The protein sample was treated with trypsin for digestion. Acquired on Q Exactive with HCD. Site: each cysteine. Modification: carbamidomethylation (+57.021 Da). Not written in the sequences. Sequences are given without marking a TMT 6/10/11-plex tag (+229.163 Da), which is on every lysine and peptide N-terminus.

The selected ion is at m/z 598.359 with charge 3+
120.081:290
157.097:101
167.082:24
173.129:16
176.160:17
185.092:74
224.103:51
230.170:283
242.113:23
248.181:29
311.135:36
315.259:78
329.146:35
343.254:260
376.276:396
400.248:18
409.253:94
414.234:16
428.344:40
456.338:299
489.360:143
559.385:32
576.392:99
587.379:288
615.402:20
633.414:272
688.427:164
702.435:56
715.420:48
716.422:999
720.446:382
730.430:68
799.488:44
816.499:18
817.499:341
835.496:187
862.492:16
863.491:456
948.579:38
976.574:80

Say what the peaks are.
y_1 376.28
y_2 489.36
y_3 576.39
y_4 633.41
y_5 720.45
y_6 817.50
y_6++ 409.25
b_1 343.25
b_2 456.34
b_3 587.38
b_4 716.42
b_5 863.49
b_6 976.57
y_4-H2O 615.40
y_5-H2O 702.44
y_6-H2O 799.49
y_6-H2O++ 400.25
a_1 315.26
a_2 428.34
a_3 559.39
a_4 688.43
a_5 835.50
a_6 948.58
internal PS-CO 157.10
internal PS-H2O 167.08
internal PS 185.09
internal PSG-H2O 224.10
internal PSG 242.11
internal PSGS 329.15
Imm-F 120.08
cleaved tag 230.17

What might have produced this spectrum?
LIMEFLPSGSLK 0.99

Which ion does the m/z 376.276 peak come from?
mz=376.276; ion=y_1; description=the last residue (K), charge 1+

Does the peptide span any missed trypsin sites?
Missed cleavages: none.

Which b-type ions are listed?
b1, b2, b3, b4, b5 and b6.